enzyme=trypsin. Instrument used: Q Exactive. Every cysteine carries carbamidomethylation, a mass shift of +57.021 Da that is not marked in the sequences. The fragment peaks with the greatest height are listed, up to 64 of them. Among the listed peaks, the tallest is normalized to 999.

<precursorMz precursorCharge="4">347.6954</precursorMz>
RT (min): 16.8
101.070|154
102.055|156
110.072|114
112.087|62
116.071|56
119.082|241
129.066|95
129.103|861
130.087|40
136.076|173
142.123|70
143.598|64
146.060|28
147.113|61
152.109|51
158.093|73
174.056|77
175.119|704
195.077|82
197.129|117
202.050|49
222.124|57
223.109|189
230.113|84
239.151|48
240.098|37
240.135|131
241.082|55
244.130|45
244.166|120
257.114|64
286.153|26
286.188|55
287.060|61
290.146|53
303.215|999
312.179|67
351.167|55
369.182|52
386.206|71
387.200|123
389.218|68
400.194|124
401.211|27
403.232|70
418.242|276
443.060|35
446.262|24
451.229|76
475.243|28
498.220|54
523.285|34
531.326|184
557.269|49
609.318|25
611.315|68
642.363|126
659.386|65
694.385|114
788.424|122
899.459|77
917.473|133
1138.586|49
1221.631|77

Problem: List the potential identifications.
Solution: LTQKEEQLDKR
Est. probability: 0.99

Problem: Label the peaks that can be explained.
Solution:
  175.12 y1
  303.22 y2
  152.11 y2++
  418.24 y3
  531.33 y4
  659.39 y5
  788.42 y6
  917.47 y7
  523.29 y8++
  158.09 y1-NH3
  286.19 y2-NH3
  143.60 y2-NH3++
  401.21 y3-NH3
  642.36 y5-NH3
  386.21 y6-NH3++
  899.46 y7-H2O
  197.13 b2-H2O
  694.39 prec++
  230.11 int. TQ
  244.13 int. DK
  101.07 Q immonium
  102.06 E immonium
  112.09 R-NH3 immonium

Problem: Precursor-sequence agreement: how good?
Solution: A theoretical m/z of 347.6939 puts the error at +4.2 ppm.

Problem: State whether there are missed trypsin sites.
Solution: n = 2; after K4 and K10.

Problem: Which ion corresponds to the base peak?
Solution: m/z 303.215, ion y2, the last 2 residues (KR), charge 1+.